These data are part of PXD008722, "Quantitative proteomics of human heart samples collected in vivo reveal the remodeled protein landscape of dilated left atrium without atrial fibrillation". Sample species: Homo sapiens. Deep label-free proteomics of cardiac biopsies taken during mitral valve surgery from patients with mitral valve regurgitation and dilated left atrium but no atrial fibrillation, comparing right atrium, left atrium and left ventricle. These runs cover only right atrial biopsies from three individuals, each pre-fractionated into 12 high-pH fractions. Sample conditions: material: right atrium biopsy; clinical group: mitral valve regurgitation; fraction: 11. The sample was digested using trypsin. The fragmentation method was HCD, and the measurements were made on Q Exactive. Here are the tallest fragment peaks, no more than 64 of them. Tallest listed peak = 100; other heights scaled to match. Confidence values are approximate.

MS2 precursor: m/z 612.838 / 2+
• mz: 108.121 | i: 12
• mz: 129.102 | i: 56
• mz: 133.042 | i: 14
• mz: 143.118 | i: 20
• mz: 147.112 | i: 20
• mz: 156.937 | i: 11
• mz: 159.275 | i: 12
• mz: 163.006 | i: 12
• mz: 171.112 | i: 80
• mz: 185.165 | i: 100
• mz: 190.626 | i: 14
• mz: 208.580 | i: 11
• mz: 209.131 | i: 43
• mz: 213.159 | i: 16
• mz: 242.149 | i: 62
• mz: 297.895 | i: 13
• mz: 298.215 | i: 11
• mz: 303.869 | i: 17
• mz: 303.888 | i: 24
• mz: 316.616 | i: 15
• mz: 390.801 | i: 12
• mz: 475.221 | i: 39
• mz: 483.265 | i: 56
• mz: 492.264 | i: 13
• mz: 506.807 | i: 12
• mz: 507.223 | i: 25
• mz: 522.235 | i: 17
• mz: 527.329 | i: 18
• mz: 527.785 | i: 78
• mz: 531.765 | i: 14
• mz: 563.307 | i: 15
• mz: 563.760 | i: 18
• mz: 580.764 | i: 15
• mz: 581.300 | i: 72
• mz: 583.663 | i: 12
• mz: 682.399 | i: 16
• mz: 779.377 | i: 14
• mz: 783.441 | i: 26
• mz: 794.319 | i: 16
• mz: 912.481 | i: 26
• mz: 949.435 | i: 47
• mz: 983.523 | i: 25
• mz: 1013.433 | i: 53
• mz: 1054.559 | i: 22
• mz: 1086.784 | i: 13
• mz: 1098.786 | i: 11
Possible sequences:
* VAAAETAKHQAK (high)
Theoretical neutral mass: 1223.6622 Da
Intensity explained: 41%
Backbone bonds with an ion: 8 of 11
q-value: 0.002
Residues whose order the peaks leave open: A7-K8, H9-A11
Assignments: 129.102 = y1-18 | 143.118 = a2 | 147.112 = y1 | 171.112 = b2 | 242.149 = b3 | 483.265 = y4 | 492.264 = y9^2 | 527.785 = y10^2 | 563.307 = y11^2 | 682.399 = y6 | 783.441 = y7 | 912.481 = y8 | 983.523 = y9 | 1054.559 = y10